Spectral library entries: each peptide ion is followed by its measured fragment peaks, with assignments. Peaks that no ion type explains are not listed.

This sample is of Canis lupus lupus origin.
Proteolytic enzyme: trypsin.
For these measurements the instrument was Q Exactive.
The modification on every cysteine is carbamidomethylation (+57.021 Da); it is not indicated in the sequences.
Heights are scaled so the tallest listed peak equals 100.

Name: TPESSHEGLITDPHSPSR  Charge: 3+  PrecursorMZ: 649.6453
171.113	8	a2+
175.119	5	y1+
199.108	8	b2+
207.124	5	int PH-CO
225.099	4	int SH
235.119	27	int PH
283.146	5	y5-H2O++
292.151	27	y5++
322.151	3	int PHS
328.150	4	b3+
331.672	21	y6-H2O++
340.677	100	y6++
359.203	15	y3+
413.172	7	b8++
428.225	3	y4-H2O+
441.174	3	int ESSH
446.236	41	y4+
448.716	3	y8++
469.714	8	b9++
505.257	5	y9++
583.293	19	y5+
611.279	5	a6+
615.963	19	y17+++
621.264	3	b6-H2O+
634.293	4	b12++
639.277	3	b6+
643.641	4	precursor-H2O+++
680.347	60	y6+
723.359	6	y13++
740.318	3	a7+
768.315	6	b7+
795.372	9	y7+
810.392	7	y15++
825.332	5	b8+
866.406	3	y16-NH3++
874.913	4	y16++
896.425	16	y8+
923.438	4	y17++
938.420	15	b9+
1009.503	5	y9+
1033.488	3	b10-H2O+
1179.611	6	y11+
1249.569	8	b12-H2O+
1267.577	28	b12+
1308.647	4	y12+
Confidence: 0.99

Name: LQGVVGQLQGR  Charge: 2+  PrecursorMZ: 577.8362
84.044	4	imm Q-NH3
86.097	83	imm L/I
101.071	4	imm Q
175.118	7	y1+
186.087	6	int QG
214.154	6	a2+
225.122	13	b2-NH3+
232.140	6	y2+
242.149	41	b2+
256.164	2	int GVV
282.142	3	b3-NH3+
285.155	10	int QGV
299.170	30	b3+
360.198	5	y3+
370.243	12	a4+
398.239	8	b4+
473.281	7	y4+
601.341	5	y5+
641.331	3	y6-NH3+
658.361	52	y6+
740.406	2	y7-NH3+
757.429	64	y7+
856.497	8	y8+
896.497	3	y9-NH3+
913.518	100	y9+
1024.552	7	y10-NH3+
1041.581	2	y10+
Confidence: 0.99

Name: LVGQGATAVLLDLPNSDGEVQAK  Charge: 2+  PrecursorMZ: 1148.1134
185.164	8	a2+
213.158	16	b2+
218.150	8	y2+
285.155	9	int VGQ
346.210	8	y3+
398.238	6	b4+
414.160	8	int PNSD
445.274	12	y4+
609.333	10	b7-H2O+
627.336	8	b7+
631.339	26	y6+
680.370	11	b8-H2O+
698.381	21	b8+
746.372	9	y7+
779.438	12	b9-H2O+
797.448	19	b9+
833.397	13	y8+
910.534	14	b10+
1027.469	9	y10-NH3+
1044.494	100	y10+
1138.641	10	b12+
1157.583	52	y11+
1272.611	54	y12+
1385.684	62	y13+
1498.769	74	y14+
1597.838	30	y15+
1668.863	22	y16+
1769.930	21	y17+
1897.971	12	y19+
Confidence: 0.99

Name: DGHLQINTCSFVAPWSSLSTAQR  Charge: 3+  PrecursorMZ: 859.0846
256.143	13	int PW-CO
284.139	8	int PW
371.171	4	int PWS
423.196	4	b4+
440.218	12	b8++
511.231	5	b9-H2O++
554.745	7	b10-H2O++
562.292	7	y5+
566.792	20	y10++
628.276	6	b11-H2O++
664.337	10	b6+
675.378	6	y6+
762.404	15	y7+
778.384	11	b7+
849.442	30	y8+
879.428	9	b8+
1035.522	18	y9+
1108.480	17	b10-H2O+
1115.551	6	y10-NH3+
1126.492	15	b10+
1132.572	100	y10+
1203.608	27	y11+
1255.542	10	b11-H2O+
1273.564	12	b11+
1302.661	7	y12+
1372.618	7	b12+
1443.641	18	b13+
Confidence: 0.99

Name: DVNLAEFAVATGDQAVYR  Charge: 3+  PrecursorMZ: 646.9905
136.075	24	imm Y
143.117	10	int AV-CO
171.111	8	int AV
175.118	15	y1+
187.107	100	a2+
200.138	17	int NL-CO
215.101	40	b2+
219.111	15	int FA
228.133	17	int NL
329.144	46	b3+
338.180	26	y2+
348.153	25	int AEF
419.190	12	int AEFA
428.211	12	int NLAE
437.247	11	y3+
442.227	16	b4+
508.285	26	y4+
619.321	12	y5-NH3+
636.345	52	y5+
642.306	9	b6+
751.368	27	y6+
808.390	88	y7+
860.412	22	b8+
909.439	71	y8+
962.469	33	y9-H2O+
980.470	77	y9+
1061.528	14	y10-H2O+
1079.539	25	y10+
1150.577	15	y11+
1297.656	10	y12+
Confidence: 0.99